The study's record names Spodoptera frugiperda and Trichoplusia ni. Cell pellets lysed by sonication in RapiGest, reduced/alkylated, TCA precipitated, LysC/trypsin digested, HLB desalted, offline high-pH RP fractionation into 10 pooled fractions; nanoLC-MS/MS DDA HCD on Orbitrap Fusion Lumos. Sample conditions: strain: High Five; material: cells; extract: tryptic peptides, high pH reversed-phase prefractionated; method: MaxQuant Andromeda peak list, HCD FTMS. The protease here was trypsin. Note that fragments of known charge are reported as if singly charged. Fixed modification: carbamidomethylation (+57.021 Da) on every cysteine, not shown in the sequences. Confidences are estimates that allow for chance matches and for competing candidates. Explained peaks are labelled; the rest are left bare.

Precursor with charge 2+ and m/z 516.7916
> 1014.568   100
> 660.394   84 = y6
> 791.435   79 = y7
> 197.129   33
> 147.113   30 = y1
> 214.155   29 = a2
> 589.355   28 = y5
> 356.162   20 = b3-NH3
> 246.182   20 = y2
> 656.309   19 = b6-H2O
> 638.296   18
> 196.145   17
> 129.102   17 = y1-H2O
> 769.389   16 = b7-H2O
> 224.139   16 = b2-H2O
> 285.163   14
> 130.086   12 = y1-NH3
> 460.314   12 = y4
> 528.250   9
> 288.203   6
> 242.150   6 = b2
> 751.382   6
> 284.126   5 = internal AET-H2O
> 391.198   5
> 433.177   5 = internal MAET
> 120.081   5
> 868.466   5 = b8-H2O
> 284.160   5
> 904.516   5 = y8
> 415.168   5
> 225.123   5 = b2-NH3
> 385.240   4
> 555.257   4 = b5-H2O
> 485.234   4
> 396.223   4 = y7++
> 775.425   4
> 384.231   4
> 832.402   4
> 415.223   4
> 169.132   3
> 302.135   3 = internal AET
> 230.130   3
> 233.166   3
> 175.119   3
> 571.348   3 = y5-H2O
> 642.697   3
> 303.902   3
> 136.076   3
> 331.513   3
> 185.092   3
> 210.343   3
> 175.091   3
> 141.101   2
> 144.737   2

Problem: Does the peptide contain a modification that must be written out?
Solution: Modifications to report: none.

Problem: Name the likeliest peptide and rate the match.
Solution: QLMAETIVK 0.99

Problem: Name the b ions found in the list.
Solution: b2.

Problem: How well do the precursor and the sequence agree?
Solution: m/z calculated: 516.7915. Resulting error: +0.1 ppm.